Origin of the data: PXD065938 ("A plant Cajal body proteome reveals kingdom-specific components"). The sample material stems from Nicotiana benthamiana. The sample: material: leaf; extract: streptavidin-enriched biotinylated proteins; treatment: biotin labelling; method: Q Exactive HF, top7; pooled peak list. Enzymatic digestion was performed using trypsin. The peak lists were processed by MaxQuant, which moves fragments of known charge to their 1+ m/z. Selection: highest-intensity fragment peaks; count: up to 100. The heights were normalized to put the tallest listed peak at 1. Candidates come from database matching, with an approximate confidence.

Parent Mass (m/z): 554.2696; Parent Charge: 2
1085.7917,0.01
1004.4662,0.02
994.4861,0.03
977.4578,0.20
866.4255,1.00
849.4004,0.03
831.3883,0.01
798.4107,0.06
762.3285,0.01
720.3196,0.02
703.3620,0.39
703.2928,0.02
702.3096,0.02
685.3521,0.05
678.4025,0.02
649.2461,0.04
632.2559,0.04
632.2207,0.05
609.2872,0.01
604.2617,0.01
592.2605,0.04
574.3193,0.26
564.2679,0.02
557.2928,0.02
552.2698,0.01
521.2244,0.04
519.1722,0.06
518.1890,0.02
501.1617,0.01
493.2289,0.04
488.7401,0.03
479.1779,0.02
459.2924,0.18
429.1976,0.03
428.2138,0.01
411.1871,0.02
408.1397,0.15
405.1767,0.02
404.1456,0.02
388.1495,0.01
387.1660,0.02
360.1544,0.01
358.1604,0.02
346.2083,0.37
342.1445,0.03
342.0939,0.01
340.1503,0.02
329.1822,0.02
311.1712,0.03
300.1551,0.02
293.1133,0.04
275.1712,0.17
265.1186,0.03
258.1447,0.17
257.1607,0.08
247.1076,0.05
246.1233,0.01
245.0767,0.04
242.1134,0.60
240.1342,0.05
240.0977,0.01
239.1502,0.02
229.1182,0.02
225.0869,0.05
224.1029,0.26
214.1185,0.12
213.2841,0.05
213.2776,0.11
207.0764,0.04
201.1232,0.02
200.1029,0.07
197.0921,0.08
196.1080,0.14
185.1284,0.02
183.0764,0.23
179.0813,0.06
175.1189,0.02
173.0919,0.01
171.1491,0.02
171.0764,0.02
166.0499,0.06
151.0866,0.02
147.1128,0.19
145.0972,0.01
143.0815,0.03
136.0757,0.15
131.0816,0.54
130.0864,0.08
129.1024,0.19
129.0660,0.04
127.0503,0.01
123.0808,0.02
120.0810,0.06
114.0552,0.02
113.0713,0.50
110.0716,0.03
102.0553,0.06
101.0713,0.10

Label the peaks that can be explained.
147.1128 is y1 +K | 275.1712 is y2 +Q | 346.2083 is y3 +A | 459.2924 is y4 +L | 258.1447 is b2 +KE | 649.2461 is b5 +EDM[+15.9949] | 762.3285 is b6 +L | 129.1024 is y1-18 | 130.0864 is y1-17 | 257.1607 is y2-18 | 329.1822 is y3-17 | 240.1342 is b2-18 | 632.2207 is b5-17 | 101.0713 is imm. Q | 102.0553 is imm. E

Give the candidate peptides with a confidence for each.
KEEDM[+15.9949]LAQK (90%); alternatively KEEM[+15.9949]DLAQK (5%)
The order of two neighbouring residues is in doubt.

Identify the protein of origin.
Serine/threonine-protein kinase OSR1-like isoform X1 (LOC104239987, A0A1U7Y1F4, Nicotiana sylvestris), residues 315 to 323; it is shared, with other genes numbering 5.

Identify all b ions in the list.
b2, b5 and b6.